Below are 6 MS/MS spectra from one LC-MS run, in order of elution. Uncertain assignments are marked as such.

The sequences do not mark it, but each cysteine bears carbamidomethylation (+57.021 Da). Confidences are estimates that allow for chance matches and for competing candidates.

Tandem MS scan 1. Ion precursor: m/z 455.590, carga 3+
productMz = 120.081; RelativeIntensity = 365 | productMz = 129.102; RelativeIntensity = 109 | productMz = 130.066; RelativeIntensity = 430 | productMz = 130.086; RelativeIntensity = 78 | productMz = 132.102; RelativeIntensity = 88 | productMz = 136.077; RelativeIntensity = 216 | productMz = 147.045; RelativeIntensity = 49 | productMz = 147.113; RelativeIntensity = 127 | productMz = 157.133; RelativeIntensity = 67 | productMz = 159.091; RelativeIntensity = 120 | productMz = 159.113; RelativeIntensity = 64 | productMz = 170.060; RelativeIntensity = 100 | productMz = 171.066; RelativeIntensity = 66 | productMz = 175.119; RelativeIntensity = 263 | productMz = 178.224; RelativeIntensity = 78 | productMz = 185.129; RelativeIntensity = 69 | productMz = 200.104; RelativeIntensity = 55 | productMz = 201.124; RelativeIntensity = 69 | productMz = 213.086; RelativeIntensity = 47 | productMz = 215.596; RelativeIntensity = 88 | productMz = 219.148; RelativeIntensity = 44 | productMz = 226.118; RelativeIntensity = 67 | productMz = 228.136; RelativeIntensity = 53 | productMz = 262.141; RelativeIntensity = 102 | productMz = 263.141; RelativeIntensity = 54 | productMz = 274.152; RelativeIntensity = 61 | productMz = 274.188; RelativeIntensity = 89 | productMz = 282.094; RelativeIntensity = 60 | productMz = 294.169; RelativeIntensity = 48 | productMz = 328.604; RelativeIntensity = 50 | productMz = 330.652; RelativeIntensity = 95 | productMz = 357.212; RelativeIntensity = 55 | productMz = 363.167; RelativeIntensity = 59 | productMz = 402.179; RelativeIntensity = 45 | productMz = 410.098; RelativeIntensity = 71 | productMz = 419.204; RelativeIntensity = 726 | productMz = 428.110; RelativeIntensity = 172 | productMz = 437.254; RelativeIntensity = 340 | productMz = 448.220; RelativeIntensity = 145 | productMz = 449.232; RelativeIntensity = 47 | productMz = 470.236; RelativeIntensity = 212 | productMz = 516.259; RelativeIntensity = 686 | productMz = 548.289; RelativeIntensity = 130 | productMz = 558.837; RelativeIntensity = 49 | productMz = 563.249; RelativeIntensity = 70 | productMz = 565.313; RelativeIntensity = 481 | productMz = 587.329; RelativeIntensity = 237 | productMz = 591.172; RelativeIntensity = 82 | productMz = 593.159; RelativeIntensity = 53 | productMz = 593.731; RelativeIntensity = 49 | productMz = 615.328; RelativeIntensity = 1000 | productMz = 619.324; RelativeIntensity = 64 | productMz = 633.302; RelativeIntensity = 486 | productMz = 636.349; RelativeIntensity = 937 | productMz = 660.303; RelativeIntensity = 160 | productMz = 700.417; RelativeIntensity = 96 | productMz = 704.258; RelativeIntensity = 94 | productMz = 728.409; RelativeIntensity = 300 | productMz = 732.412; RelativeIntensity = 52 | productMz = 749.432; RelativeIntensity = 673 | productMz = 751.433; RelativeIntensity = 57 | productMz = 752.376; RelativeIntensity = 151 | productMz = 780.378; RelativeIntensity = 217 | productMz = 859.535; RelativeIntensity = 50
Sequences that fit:
1. RFDPVLAQYVR picked at isotope +1 [high, 99%]
Modified residues: none
Share of listed intensity explained: 62%
Neutral mass: 1363.748 Da (M+1 peak)
Fragment assignments: imm F 120.081, imm Y 136.077, int LA-CO 157.133, y1 175.119, int LA 185.129, int AQ 200.104, int DP 213.086, int YV 263.141, y2 274.188, int AQY 363.167, b3-NH3 402.179, b3 419.204, y3 437.254, b4 516.259, y4-NH3 548.289, y4 565.313, a5 587.329, b5 615.328, y5-NH3 619.324, y5 636.349, a6 700.417, b6 728.409, y6-NH3 732.412, y6 749.432

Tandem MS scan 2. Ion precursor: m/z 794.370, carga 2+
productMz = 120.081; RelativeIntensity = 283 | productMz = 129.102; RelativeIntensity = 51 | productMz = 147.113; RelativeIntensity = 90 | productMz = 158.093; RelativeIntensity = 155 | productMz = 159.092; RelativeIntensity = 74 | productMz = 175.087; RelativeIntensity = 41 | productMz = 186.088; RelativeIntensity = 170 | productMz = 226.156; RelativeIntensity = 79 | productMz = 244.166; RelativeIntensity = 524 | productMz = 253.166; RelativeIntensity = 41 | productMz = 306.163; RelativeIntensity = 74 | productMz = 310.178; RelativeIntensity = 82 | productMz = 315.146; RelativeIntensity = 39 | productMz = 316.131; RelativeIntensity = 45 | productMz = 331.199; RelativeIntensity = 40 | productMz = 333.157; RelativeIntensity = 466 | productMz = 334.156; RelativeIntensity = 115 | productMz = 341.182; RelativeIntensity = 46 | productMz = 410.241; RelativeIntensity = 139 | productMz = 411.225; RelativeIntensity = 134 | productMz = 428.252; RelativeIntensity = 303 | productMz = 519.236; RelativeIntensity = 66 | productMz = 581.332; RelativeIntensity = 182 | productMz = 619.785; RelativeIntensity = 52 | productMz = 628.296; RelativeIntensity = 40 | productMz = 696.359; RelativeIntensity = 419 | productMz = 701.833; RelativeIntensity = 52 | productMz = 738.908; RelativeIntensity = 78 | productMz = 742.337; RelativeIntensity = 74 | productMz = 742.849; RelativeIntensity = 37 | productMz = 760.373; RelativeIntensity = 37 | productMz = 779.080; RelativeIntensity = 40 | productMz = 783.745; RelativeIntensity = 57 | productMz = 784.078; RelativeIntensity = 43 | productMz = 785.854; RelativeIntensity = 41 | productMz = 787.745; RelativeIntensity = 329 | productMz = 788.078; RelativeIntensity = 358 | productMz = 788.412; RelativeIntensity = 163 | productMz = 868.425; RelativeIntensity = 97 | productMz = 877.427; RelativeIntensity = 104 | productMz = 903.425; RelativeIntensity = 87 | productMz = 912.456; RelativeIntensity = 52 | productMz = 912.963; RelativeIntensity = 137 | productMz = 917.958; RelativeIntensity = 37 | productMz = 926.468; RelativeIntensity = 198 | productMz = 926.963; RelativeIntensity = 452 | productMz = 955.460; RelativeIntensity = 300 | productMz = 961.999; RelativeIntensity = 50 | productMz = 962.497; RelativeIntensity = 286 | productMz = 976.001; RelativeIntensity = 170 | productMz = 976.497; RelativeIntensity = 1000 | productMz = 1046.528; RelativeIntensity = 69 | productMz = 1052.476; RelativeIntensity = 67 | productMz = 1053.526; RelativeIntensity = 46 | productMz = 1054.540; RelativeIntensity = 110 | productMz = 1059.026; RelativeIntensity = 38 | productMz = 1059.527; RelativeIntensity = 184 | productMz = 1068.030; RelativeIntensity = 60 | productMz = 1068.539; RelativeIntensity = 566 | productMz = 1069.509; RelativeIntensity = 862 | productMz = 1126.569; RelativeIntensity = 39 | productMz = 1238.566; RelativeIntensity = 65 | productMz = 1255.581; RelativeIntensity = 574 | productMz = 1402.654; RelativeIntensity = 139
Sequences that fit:
1. NAFWNCVN(+0.98)GITYK [high, 99%]
Modified residues: deamidation on N8
Share of listed intensity explained: 43%
Neutral mass: 1586.725 Da
Fragment assignments: imm F 120.081, y1-H2O 129.102, y1 147.113, a2 158.093, imm W 159.092, b2 186.088, int FW-CO 306.163, y2 310.178, b3-H2O 315.146, b3-NH3 316.131, b3 333.157, int FW 334.156, y3 411.225, b4 519.236, y5 581.332, y10-NH3++ 619.785, y10++ 628.296, y6 696.359, y11++ 701.833, precursor-NH3++ 785.854, y8 955.460, y9-NH3 1052.476, y9 1069.509, y10-NH3 1238.566, y10 1255.581, y11 1402.654

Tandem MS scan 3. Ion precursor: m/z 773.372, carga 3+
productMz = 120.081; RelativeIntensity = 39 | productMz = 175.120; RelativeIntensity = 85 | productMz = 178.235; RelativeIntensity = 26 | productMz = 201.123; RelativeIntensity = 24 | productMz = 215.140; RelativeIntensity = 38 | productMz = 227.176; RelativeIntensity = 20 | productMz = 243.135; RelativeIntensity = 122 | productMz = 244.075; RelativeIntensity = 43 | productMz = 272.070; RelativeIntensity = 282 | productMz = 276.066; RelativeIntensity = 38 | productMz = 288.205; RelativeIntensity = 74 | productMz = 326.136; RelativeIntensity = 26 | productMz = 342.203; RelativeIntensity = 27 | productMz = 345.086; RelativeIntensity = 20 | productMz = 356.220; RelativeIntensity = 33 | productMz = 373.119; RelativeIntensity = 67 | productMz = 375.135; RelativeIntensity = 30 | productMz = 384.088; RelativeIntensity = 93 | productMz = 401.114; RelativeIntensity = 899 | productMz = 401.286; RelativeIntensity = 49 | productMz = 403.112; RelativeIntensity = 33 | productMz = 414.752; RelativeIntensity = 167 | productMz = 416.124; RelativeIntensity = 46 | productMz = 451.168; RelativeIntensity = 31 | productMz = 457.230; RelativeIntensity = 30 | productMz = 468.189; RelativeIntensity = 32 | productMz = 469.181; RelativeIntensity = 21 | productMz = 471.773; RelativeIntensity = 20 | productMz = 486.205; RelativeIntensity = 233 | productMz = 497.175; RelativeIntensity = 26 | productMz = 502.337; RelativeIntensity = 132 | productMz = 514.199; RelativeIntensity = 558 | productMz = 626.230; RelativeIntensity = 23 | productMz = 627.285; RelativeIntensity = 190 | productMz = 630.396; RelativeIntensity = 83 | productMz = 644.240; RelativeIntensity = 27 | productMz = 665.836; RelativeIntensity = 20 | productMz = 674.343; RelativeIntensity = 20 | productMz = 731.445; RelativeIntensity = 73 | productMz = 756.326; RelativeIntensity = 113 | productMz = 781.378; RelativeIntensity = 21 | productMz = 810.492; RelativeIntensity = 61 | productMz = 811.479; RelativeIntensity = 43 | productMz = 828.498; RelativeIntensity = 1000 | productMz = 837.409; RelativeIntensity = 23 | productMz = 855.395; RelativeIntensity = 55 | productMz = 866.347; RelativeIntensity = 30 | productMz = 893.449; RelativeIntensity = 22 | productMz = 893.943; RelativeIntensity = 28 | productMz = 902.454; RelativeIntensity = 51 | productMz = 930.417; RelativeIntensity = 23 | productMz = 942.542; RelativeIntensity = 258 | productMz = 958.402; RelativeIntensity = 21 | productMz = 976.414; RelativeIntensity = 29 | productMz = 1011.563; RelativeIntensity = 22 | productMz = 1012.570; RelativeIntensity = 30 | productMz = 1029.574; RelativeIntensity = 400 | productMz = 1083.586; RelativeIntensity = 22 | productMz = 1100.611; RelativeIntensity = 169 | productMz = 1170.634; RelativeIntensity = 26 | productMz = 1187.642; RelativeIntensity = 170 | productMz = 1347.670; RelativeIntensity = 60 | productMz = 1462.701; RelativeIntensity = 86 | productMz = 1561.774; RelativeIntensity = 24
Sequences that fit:
1. IDAQSNSVDLLFFTDESGDSR picked at isotope +2 [very low, 25%]
Neutral mass: 2317.094 Da (M+2 peak)
Fragment assignments: imm F 120.081, y1 175.120, a2 201.123, y8 866.347, b9 930.417

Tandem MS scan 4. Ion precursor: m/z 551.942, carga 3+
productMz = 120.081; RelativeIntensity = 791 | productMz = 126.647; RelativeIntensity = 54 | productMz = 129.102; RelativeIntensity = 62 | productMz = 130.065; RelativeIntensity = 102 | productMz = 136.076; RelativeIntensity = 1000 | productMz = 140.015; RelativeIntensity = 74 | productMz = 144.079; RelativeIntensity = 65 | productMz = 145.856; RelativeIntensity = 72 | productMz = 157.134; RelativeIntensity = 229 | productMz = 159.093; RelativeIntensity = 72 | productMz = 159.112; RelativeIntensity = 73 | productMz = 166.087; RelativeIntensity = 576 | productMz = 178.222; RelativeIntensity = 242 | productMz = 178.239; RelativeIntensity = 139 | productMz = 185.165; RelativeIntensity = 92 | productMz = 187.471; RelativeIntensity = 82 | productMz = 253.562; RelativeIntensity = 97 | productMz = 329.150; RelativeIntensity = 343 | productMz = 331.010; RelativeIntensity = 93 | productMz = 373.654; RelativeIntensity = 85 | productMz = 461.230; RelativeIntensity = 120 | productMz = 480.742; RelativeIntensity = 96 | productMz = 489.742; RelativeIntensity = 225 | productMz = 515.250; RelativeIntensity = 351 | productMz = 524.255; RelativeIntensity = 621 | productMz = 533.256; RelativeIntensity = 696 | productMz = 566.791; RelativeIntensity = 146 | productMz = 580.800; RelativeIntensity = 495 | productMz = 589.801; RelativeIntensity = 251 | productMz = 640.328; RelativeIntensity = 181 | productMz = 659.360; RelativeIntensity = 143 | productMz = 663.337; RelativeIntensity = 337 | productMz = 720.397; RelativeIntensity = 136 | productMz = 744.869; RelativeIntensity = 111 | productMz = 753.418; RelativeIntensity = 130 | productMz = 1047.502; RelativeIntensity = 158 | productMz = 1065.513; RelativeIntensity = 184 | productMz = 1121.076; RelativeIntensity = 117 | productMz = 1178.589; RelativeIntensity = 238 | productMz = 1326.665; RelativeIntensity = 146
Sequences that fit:
1. EHRQEAGLGSLFYF [fairly high, 85%]
Modified residues: none
Share of listed intensity explained: 68%
Neutral mass: 1652.804 Da
Fragment assignments: imm F 120.081, imm Y 136.076, y1 166.087, y2 329.150, b8++ 461.230, b9-H2O++ 480.742, b9++ 489.742, b10-H2O++ 524.255, b10++ 533.256, b11-H2O++ 580.800, b11++ 589.801, b12++ 663.337, b13++ 744.869, b10-H2O 1047.502, b10 1065.513, b11 1178.589

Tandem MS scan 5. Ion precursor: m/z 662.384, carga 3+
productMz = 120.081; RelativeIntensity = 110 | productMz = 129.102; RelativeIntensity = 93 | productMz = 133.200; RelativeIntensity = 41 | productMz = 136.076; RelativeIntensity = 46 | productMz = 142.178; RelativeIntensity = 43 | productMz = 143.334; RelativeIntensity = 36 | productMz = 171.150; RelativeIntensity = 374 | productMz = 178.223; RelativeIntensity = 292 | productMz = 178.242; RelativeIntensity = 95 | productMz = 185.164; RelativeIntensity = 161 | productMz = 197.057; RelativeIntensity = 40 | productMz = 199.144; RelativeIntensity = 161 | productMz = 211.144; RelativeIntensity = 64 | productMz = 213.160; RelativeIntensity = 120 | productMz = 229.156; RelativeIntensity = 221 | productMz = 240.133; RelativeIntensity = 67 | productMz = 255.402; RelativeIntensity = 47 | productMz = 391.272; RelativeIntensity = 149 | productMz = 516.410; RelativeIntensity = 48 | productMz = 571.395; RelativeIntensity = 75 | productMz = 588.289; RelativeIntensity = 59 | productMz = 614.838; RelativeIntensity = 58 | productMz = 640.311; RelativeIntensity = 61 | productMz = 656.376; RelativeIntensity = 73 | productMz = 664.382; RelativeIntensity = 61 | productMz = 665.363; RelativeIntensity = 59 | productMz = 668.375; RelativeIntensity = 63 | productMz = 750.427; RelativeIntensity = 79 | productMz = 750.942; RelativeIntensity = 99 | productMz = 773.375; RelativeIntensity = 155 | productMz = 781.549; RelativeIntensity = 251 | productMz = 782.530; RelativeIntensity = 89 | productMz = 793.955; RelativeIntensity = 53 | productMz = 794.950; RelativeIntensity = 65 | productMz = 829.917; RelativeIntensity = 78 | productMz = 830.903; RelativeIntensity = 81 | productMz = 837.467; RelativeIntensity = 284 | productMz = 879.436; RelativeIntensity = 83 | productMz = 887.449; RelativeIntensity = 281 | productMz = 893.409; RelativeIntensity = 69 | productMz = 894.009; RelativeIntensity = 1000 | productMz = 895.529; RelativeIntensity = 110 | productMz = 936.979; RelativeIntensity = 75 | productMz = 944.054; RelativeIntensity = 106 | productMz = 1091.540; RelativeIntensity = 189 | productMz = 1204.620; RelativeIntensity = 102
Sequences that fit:
1. VVLSSGSGPGLDLPLILGLR with a sodium ion in place of a proton (+21.982 Da) (unlocalised) [low, 40%]
Neutral mass: 1984.130 Da
Fragment assignments: a2 171.150, int VL-CO 185.164, b2 199.144, int LP 211.144, int VL 213.160, y7++ 391.272, y5 571.395, precursor-H2O+++ 656.376, y15++ 750.427, y16++ 793.955, y17++ 837.467, y18++ 894.009, b12 1091.540, b13 1204.620

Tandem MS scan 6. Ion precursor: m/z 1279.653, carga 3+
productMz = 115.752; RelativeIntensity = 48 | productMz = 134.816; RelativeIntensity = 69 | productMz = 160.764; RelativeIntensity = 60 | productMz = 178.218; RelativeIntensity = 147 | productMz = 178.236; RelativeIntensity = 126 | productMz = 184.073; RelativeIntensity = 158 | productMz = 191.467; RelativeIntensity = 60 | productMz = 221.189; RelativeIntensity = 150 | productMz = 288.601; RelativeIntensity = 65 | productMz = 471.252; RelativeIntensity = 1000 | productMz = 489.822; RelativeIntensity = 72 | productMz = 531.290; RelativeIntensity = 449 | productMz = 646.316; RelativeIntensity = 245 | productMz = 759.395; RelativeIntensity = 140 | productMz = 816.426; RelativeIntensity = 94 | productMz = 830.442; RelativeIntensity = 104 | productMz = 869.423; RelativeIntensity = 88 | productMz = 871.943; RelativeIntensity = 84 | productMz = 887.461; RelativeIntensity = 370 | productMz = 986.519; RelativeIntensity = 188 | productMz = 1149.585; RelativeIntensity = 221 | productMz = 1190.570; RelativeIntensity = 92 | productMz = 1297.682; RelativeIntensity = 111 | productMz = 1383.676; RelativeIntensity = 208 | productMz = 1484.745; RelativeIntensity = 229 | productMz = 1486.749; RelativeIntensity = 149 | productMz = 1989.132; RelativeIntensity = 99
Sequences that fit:
1. TLSETWSVASGAVFSPVALFSTLTSFYVGALDPTASR picked at isotope +1 [fairly high, 90%]
Modified residues: none
Share of listed intensity explained: 47%
Neutral mass: 3835.937 Da (M+1 peak)
Fragment assignments: y5 531.290, y6 646.316, y7 759.395, y8 830.442, y9 887.461, y10 986.519, y11 1149.585, b12 1190.570, y13 1383.676, y14 1484.745

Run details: The peptides result from digestion with trypsin. Spectra were acquired by HCD fragmentation; the instrument was Orbitrap Fusion Lumos.